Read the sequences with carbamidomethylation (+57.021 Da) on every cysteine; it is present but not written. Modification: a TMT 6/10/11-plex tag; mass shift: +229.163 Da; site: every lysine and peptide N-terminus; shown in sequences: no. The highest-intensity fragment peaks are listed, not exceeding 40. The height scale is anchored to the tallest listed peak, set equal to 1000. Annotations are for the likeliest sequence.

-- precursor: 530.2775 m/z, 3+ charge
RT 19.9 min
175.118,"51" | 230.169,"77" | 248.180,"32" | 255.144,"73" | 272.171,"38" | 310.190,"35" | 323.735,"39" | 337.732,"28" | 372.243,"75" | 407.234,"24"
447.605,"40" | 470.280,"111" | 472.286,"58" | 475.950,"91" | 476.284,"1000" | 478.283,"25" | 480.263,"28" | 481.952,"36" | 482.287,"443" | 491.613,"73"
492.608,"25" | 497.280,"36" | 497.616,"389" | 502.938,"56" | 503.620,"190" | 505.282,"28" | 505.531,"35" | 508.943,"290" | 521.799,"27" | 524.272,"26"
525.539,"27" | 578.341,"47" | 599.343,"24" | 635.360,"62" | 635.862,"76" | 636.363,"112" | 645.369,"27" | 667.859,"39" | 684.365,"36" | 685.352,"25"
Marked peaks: 175.118 y1; 272.171 y2; 472.286 y4; 337.732 b2(2+); 255.144 y2-17; 684.365 y6-64; 372.243 b3-98(2+); 497.616 p-98(3+); 508.943 p-64(3+); 524.272 p-18(3+); 230.169 tag ion
Match: SKS[Phospho]M[Oxidation]ESLPR, medium; else S[Phospho]KSM[Oxidation]ESLPR, very low
The doubt is over which residue is modified.
Neutral mass: 1587.811 Da

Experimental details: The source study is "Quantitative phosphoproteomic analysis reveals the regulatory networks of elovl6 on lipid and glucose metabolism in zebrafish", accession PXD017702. The sample was obtained from Danio rerio. Sample details: material: liver; extract: IMAC phosphopeptide enrichment; tmt mix: wild type and elovl6 knockout livers. Digestion enzyme: trypsin. Recorded with HCD fragmentation (instrument: Q Exactive Plus).